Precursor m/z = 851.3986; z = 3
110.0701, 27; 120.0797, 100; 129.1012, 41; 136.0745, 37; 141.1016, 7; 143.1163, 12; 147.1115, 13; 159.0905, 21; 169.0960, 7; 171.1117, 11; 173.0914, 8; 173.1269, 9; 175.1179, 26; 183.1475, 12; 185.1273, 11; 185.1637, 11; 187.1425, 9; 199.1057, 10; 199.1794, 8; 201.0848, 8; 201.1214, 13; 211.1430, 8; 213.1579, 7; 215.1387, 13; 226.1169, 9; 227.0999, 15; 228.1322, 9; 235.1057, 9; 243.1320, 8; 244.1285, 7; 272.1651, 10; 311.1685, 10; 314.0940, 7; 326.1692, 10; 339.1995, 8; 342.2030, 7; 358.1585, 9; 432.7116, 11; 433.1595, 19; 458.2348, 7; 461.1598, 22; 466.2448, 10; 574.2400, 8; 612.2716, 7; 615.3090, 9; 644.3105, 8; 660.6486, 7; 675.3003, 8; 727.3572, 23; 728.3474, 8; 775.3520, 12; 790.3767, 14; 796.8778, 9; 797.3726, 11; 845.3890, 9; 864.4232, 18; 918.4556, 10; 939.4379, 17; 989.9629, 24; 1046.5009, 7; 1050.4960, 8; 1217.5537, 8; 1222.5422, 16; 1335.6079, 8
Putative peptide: (-17.03)-QSDFLTGLDKEIGDADHGLNMHR [firm, 99%]
Modified residues: cyclisation to pyroglutamate on the N-terminus
Formula: C108H166N32O38S
Mass error: -0.9 ppm
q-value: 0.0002
Order not shown by the fragments: Q1-D3, G7-L8, K10-E11, G13-D14, A15-D16, G18-H22
Fragment matches: 175.1179 [y1], 727.3572 [y6], 864.4232 [y7], 432.7116 [y7^2], 1050.4960 [y9], 1222.5422 [y11], 1335.6079 [y12], 796.8778 [y14^2], 939.4379 [y17^2], 989.9629 [y18^2], 1046.5009 [y19^2], 314.0940 [b3], 461.1598 [b4], 574.2400 [b5], 675.3003 [b6], 845.3890 [b8], 1217.5537 [b11], 143.1163 [GL-28 internal], 171.1117 [GL internal], 187.1425 [LT-28 internal], 215.1387 [LT internal], 228.1322 [LN internal], 243.1320 [EI internal], 244.1285 [DK internal], 110.0701 [immonium H], 120.0797 [immonium F], 797.3726 [y14^2 isotope]

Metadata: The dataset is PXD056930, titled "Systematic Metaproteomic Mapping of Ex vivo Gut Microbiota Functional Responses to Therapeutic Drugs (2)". Protein cleavage by trypsin. MS2 spectra: HCD, acquired on Orbitrap Exploris 480.